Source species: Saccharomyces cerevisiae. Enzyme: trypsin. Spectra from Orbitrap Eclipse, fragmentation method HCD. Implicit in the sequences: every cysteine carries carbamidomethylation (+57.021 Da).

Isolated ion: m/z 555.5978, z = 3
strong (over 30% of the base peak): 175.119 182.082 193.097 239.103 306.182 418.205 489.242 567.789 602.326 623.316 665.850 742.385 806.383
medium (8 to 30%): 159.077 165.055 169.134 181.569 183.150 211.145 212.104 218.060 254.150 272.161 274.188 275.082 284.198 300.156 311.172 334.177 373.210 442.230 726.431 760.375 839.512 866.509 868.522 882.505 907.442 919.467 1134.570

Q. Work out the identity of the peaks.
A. y1 (175.119), y4 (418.205), y5 (489.242), y6 (602.326), y8 (806.383), y9 (919.467), b2 (218.060), b3 (275.082), y8-CH4SO (742.385), int ELG (300.156)

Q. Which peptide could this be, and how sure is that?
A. GCGVAATELGM(ox)LAGADR
P(correct): 99%

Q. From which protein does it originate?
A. 2-isopropylmalate synthase 2, mitochondrial (LEU9, Q12166), residues 280 to 296; it is shared, with other genes numbering 1.

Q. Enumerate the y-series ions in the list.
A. y1, y4, y5, y6, y8 and y9.